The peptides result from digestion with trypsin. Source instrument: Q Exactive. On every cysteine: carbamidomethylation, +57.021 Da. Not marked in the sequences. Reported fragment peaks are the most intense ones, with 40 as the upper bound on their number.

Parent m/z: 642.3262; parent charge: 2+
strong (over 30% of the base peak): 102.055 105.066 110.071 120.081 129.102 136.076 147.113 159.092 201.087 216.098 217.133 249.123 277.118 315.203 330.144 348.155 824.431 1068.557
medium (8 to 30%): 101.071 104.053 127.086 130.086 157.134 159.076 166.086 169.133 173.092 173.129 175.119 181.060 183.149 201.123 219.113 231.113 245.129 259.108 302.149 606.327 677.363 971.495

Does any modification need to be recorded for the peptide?
No, none.

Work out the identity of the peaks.
m/z 147.11: y(1) +K
m/z 606.33: y(5)
m/z 677.36: y(6) +A
m/z 824.43: y(7) +F
m/z 971.50: y(8) +F
m/z 1068.56: y(9) +P
m/z 216.10: b(2) +SQ
m/z 129.10: y(1)-H2O
m/z 130.09: y(1)-NH3
m/z 101.07: immonium Q
m/z 120.08: immonium F

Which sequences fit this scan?
SQPFFASCVLK [firm, 99%]